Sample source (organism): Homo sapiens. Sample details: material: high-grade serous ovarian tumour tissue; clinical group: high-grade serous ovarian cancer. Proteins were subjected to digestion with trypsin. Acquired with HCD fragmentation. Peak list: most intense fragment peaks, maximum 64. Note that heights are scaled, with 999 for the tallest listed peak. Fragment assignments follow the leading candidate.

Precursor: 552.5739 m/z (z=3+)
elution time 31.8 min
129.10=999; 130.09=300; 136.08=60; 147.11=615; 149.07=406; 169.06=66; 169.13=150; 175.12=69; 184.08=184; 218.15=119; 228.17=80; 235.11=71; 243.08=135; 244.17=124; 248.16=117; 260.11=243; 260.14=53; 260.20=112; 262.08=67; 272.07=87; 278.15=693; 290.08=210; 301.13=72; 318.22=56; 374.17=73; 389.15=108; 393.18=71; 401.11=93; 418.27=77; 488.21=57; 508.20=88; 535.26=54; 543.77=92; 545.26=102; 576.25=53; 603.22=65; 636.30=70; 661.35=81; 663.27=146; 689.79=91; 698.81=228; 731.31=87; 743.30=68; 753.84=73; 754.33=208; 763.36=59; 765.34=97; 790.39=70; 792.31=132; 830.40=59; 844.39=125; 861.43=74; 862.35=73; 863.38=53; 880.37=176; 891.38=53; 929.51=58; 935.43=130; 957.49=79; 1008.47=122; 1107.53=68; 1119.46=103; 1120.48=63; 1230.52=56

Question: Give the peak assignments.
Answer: 147.11: y1 +K; 278.15: y2 +M; 393.18: y3 +D; 508.20: y4 +D; 636.30: y5 +K; 765.34: y6 +E; 880.37: y7 +D; 1008.47: y8 +K; 1107.53: y9 +V; 698.81: y11²⁺ +C[Carbamidomethyl]E; 260.11: b2 +MQ; 129.10: y1-H2O; 130.09: y1-NH3; 260.14: y2-H2O; 374.17: y6-H2O²⁺; 862.35: y7-H2O; 753.84: y12-H2O²⁺; 754.33: y12-NH3²⁺; 243.08: b2-NH3; 228.17: internal-VK; 262.08: internal-C[Carbamidomethyl]E-CO; 272.07: internal-C[Carbamidomethyl]E-H2O; 290.08: internal-C[Carbamidomethyl]E; 389.15: internal-C[Carbamidomethyl]EV

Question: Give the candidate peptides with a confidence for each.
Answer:
#1 MQC[Carbamidomethyl]EVKDEKDDMK (very strong, 99%)

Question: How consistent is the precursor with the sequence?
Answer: The theoretical value, m/z 552.5740, yields a relative error of -0.1 ppm.